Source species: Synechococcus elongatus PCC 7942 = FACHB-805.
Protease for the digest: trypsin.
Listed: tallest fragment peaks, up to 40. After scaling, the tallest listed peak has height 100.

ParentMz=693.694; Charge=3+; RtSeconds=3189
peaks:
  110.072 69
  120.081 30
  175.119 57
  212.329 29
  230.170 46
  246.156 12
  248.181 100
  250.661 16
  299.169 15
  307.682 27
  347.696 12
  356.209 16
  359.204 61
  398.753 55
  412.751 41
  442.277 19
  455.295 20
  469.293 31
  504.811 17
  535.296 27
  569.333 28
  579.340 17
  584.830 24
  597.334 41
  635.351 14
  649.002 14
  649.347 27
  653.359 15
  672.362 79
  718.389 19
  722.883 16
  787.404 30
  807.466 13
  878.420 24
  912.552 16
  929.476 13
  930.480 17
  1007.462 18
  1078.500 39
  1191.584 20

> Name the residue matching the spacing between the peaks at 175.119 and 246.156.
The peaks are 71.037 apart, matching alanine (A) with residue mass 71.037.

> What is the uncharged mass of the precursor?
2078.060 Da = 3 × (m/z − 1.00728).

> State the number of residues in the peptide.
Its length is 15 residues.

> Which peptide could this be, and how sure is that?
(tmt)-NRNPLLAEC(cam)FELM(ox)AR (prob. 99%)

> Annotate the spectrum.
120.081 (F immonium) | 175.119 (y1) | 230.170 (intact tag) | 246.156 (y2) | 250.661 (b2^2+) | 299.169 (b3-NH3^2+) | 307.682 (b3^2+) | 347.696 (b4-NH3^2+) | 356.209 (b4^2+) | 412.751 (b5^2+) | 442.277 (y4-CH4SO) | 469.293 (b6^2+) | 504.811 (b7^2+) | 569.333 (b8^2+) | 597.334 (b3-NH3) | 649.347 (b9^2+) | 672.362 (p-CH4SO^3+) | 718.389 (y6-CH4SO) | 722.883 (b10^2+) | 787.404 (b11^2+) | 807.466 (b5-NH3) | 878.420 (y7-CH4SO) | 1007.462 (y8-CH4SO) | 1078.500 (y9-CH4SO) | 1191.584 (y10-CH4SO)

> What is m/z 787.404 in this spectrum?
m/z 787.404: b11^2+, the first 11 residues (NRNPLLAECFE), charge 2+.